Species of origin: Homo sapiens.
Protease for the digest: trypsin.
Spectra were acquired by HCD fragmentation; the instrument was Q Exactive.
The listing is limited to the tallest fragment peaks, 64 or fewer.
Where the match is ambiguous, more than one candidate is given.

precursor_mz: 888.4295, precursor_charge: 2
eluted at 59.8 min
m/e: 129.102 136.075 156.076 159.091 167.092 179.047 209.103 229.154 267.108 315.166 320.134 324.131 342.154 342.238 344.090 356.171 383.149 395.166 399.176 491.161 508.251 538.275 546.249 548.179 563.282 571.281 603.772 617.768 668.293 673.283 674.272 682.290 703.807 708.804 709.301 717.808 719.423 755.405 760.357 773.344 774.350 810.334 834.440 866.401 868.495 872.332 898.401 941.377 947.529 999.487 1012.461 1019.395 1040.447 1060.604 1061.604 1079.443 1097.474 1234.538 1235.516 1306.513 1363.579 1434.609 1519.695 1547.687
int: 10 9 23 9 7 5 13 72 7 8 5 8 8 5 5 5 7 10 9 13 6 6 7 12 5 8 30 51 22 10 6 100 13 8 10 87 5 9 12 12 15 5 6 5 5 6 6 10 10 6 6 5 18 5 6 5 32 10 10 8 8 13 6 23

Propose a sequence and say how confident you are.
{"KGETFSC[Carbamidomethyl]MVGHEALPL": 0.99}

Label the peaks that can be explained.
{"229.154": "y2+", "267.108": "internal-HE", "315.166": "b3+", "324.131": "internal-GHE", "342.238": "y3+", "395.166": "internal-GHEA", "546.249": "b5-NH3+", "563.282": "b5+", "617.768": "b11++", "673.283": "b12-H2O++", "682.290": "b12++", "708.804": "b13-H2O++", "709.301": "b13-NH3++", "717.808": "b13++", "774.350": "b14++", "810.334": "b7+", "941.377": "b8+", "1012.461": "a9+", "1040.447": "b9+", "1097.474": "b10+", "1234.538": "b11+", "1363.579": "b12+", "1434.609": "b13+", "1519.695": "a14+", "1547.687": "b14+"}

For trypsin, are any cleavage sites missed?
After K1; 1 in total.

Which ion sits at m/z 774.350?
m/z 774.350 represents b14++, namely the first 14 residues (KGETFSCMVGHEAL), charge 2+.